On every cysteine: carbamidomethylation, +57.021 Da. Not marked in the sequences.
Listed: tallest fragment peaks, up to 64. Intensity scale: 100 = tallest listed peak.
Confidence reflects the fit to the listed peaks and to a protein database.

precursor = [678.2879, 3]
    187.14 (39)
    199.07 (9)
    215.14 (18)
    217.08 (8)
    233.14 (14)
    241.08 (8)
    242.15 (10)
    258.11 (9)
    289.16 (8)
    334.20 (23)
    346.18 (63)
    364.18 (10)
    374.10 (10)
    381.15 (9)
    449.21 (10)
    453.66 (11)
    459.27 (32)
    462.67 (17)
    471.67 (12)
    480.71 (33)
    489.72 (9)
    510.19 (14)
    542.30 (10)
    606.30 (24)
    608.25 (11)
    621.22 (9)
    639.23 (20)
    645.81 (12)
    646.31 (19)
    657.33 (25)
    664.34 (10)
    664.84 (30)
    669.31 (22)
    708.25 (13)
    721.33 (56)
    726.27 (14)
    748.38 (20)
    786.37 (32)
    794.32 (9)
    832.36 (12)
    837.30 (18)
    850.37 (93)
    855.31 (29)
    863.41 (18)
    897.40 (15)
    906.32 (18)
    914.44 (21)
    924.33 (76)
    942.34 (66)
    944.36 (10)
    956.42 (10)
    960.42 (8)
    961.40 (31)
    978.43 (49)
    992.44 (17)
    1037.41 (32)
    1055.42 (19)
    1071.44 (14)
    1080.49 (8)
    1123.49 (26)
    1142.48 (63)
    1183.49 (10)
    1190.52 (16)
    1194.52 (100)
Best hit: ENHEESESLQEDM[+15.9949]LGNR (secure)
From protein: Cell division cycle and apoptosis regulator protein 1 (CCAR1, Q8IX12)
Location: 987-1003
Species: Homo sapiens
Neutral mass: 2031.842 Da
Order taken from the database: E1-H3, N16-R17
What each peak is:
| m/z | ion |
|---|---|
| 850.37 | y7+ |
| 924.33 | b8-H2O+ |
| 942.34 | b8+ |
| 346.18 | y3+ |
| 721.33 | y6+ |
| 978.43 | y8+ |
| 480.71 | y8-H2O++ |
| 1037.41 | b9-H2O+ |
| 459.27 | y4+ |
| 786.37 | y7-CH4SO+ |
| 961.40 | y8-NH3+ |
| 855.31 | b7+ |
| 657.33 | y6-CH4SO+ |
| 606.30 | y5+ |
| 639.23 | b5+ |
| 1055.42 | b9+ |
| 837.30 | b7-H2O+ |
| 462.67 | b8-H2O++ |
| 510.19 | b4+ |
| 726.27 | b6+ |
| 708.25 | b6-H2O+ |
| 471.67 | b8++ |
| 832.36 | y7-H2O+ |
| 542.30 | y5-CH4SO+ |
| 1183.49 | b10+ |
| 242.15 | int LQ |
| 621.22 | b5-H2O+ |
| 489.72 | y8++ |
| 199.07 | int ES-H2O |
| 381.15 | b3+ |
| 258.11 | int QE |
| 960.42 | y8-H2O+ |
| 289.16 | y2+ |
| 217.08 | int ES |

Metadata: Source species: Homo sapiens. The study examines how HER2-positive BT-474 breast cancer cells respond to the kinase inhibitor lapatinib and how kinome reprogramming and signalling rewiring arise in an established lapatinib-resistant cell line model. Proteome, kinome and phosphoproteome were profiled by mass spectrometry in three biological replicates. Sample conditions: strain: BT-474; material: cultured breast cancer cells; extract: full proteome, hydrophilic strong anion exchange fractionation; fraction: 24. The technique used to fragment the peptides was HCD.